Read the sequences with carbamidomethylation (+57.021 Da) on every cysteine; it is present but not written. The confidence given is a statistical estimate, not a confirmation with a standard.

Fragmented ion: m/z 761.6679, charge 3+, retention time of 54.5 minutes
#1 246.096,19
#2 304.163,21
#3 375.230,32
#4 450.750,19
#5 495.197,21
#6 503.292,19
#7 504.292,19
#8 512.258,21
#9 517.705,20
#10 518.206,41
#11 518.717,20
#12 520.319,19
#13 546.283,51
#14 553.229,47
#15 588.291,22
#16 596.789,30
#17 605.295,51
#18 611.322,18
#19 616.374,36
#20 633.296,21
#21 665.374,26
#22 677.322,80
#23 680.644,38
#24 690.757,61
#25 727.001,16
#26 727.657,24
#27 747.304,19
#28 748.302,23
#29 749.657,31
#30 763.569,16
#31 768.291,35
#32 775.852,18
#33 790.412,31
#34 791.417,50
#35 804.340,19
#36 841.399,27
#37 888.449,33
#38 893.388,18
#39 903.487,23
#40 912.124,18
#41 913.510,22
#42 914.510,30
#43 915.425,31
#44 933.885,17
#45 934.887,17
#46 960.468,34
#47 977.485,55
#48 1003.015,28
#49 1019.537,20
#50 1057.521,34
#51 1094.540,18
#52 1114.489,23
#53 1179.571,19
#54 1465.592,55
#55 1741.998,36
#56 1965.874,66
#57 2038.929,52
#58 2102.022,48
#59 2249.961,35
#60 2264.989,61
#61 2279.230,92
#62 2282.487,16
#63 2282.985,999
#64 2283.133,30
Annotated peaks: 304.163 y2, 517.705 b9++, 546.283 y4, 553.229 b10++, 677.322 y5, 690.757 b12++, 747.304 b13++, 790.412 y6, 903.487 y7, 915.425 y15++, 933.885 b16++, 2282.985 precursor
Sequence: NMAHNAEHEACDLLMEIER, 90%
Modified residues: only the fixed ones; Molecular formula: C92H147N29O33S3; Precursor mass error: -2.6 ppm; Measured neutral mass: 2281.982 Da; Peptide ends: one end was not made by the enzyme; Order not fixed by the main ion series: N1-H4, N5-E9, C11-D12, E18-R19

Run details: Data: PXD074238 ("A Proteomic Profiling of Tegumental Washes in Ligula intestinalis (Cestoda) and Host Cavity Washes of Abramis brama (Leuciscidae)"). Washes in PBS with protease inhibitors; SDS lysis, TCEP reduction, chloroacetamide alkylation, S-Trap trypsin digestion; nano-LC on Aurora C18 column, 70-min gradient; timsTOF Pro positive-mode DDA-PASEF. Experimental condition: extract: PBS wash with protease inhibitors. The peptides come from proteins digested with trypsin. For these measurements the instrument was timsTOF Pro.